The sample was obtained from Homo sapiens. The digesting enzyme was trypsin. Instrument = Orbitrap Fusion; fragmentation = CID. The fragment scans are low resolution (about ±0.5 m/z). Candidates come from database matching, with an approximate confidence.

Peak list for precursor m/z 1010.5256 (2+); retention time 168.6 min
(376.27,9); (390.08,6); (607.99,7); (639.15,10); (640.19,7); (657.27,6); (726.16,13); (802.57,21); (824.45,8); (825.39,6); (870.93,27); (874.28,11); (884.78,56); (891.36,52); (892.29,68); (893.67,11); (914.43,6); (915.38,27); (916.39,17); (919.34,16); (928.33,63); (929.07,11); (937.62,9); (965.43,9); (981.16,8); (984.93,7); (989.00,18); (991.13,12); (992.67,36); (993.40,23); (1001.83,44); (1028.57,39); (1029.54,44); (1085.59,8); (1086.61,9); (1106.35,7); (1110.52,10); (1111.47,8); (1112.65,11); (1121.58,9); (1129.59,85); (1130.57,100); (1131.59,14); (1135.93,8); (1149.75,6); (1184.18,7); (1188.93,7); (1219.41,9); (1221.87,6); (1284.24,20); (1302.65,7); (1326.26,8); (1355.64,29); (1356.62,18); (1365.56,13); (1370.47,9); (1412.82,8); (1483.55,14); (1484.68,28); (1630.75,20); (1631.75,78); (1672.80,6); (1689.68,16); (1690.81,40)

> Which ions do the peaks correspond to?
390.08 y3 +HSF, 607.99 y5 +AF, 891.36 y8 +PEG, 992.67 y9 +T, 1689.68 y15, 802.57 b5, 915.38 b6 +L, 1028.57 b7 +L, 1129.59 b8 +T, 1355.64 b10 +PE, 1412.82 b11 +G, 1483.55 b12 +A, 1630.75 b13 +F, 884.78 b14++ +H, 928.33 b15++ +S, 657.27 y12-H2O++, 1001.83 prec-H2O++, 916.39 b6 13C, 1356.62 b10 13C

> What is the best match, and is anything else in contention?
  [TMT6plex]-TPTC[Carbamidomethyl]LLLTPEGAFHSF (99%)

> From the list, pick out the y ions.
y3, y5, y8, y9 and y15.

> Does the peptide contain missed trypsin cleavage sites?
No, none.

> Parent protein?
Heat shock 70 kDa protein 12B (HSPA12B, Q96MM6), residues 103 to 118.

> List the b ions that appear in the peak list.
b5, b6, b7, b8, b10, b11, b12, b13, b14 and b15.